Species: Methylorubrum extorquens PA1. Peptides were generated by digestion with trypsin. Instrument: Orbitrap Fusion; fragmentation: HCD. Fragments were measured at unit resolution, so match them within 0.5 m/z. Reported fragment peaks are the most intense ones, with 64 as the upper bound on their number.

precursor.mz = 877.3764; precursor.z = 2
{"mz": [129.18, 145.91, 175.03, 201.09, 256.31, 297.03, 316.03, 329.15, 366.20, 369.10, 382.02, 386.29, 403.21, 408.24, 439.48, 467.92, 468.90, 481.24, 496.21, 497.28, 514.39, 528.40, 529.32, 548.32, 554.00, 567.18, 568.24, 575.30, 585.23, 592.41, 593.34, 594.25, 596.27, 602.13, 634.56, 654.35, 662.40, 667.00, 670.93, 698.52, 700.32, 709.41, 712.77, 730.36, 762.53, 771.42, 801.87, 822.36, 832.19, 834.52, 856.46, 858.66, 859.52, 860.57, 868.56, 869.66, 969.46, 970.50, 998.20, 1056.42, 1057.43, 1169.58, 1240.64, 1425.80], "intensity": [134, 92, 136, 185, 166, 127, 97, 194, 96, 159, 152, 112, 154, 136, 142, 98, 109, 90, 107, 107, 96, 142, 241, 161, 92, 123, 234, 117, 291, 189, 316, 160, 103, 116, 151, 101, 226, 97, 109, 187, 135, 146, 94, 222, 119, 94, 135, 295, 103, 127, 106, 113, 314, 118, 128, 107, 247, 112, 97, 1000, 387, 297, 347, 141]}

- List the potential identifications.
  AGAEGQAISFC[Carbamidomethyl]NDEER
Chance of being right: 99%

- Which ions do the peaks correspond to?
  y8	1056.42
y8 isotope	1057.43
y10	1240.64
y9	1169.58
y6	822.36
b7 or y9²⁺	585.23
y7	969.46
b7-NH3	568.24
y5	662.40
b4	329.15
b8	698.52
y4	548.32
y12	1425.80
b2	129.18
parent-H2O²⁺	868.56
y7 isotope	970.50
b5	386.29
b6-NH3	497.28
b6-H2O	496.21
b6	514.39

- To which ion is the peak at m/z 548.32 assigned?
  m/z 548.32 is y4: the last 4 residues (DEER), charge 1+.

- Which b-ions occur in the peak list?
  b2, b4, b5, b6 and b8.

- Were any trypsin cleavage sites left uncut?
  None were missed.

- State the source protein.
  DEAD-box ATP-dependent RNA helicase RhpA (Mchl_2794, B7KPP7), residues 339 to 354.